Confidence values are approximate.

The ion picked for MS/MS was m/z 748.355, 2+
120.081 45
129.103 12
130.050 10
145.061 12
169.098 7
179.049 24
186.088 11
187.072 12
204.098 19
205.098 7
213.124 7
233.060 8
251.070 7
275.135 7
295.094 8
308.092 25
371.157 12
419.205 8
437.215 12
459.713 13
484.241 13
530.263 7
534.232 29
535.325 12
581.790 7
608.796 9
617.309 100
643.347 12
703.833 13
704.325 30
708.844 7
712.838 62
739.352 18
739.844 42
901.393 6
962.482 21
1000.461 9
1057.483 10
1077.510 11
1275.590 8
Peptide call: FDRDNNRVGFANA
Confidence: 99%
Explained intensity: 57% | Cleavages seen: 7 of 12 | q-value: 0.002 | Taxon: Mus musculus | Precursor neutral mass: 1494.695 Da
Ions assigned:
120.081: immonium F
186.088: y(2)-H2O
187.072: y(2)-NH3
204.098: y(2)
205.098: int GF
275.135: y(3)
419.205: b(3)
459.713: b(7)^2
534.232: b(4)
608.796: y(11)-NH3^2
617.309: y(11)^2
703.833: b(12)^2
739.352: precursor-H2O^2
739.844: precursor-NH3^2
901.393: b(7)-NH3
962.482: y(9)
1000.461: b(8)-NH3
1057.483: b(9)-NH3
1077.510: y(10)
1275.590: b(11)-NH3

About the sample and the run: The origin of the sample is Mus musculus. Heat-stabilized tissue extracted with 0.5% acetic acid or 6 M urea, 10 kDa MWCO filtration, C8 StageTips, no reduction/alkylation; nano-LC C18 160 min gradient on Q Exactive/QE HF, top6 HCD DDA. Sample details: material: liver; strain: C57BL/KS; genotype: Lepr db/+; health: lean control; time: age 15 weeks. The experiment did not involve protease digestion of the sample. The spectra were recorded with HCD fragmentation.